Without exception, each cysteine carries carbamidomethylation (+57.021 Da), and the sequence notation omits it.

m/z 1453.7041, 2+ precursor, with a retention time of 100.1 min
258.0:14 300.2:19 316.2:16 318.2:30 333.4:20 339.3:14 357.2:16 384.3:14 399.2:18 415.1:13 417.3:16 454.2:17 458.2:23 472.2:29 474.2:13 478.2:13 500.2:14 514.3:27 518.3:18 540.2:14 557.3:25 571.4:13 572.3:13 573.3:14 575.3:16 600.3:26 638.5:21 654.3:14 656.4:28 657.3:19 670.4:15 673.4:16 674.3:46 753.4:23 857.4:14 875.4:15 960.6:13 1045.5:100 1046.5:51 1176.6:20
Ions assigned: 300.2 [b3-H2O+], 316.2 [y3-NH3+], 318.2 [b3+], 333.4 [y3+], 399.2 [b4-H2O+], 417.3 [b4+], 500.2 [b5-H2O+], 518.3 [b5+], 557.3 [b6-H2O+], 575.3 [b6+], 656.4 [b7-H2O+], 674.3 [b7+], 960.6 [y18++], 1045.5 [y10+], 1046.5 [y10+ isotope], 1176.6 [y11+]
Match: TTDVTGVVTLPEGTEMVMPGDNTDISVK
Confidence: 90%
Modified residues: none
Chemical formula: C122H204N30O47S2
Calculated monoisotopic mass: 2905.3937 Da
Share of listed intensity explained: 52%
Backbone bonds with an ion: 9 of 27
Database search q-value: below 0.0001
From protein: Elongation factor Tu (tuf, A0QS98)
Protein positions: 337-364
Taxon: Mycolicibacterium smegmatis
Neutral mass: 2905.394 Da
Stretches of unproven order: T1-D3, V8-L10, P11-V17, P19-I25, S26-K28

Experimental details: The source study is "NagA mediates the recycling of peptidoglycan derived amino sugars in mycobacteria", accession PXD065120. Species of origin: Mycolicibacterium smegmatis. Sample details: material: whole cells; medium: Middlebrook 7H9; time: mid-exponential phase (OD600 0.8); genotype: nagA deletion mutant. The digest was prepared with trypsin. Instrument = Orbitrap Fusion. MS2 resolution: low (0.5 m/z tolerance).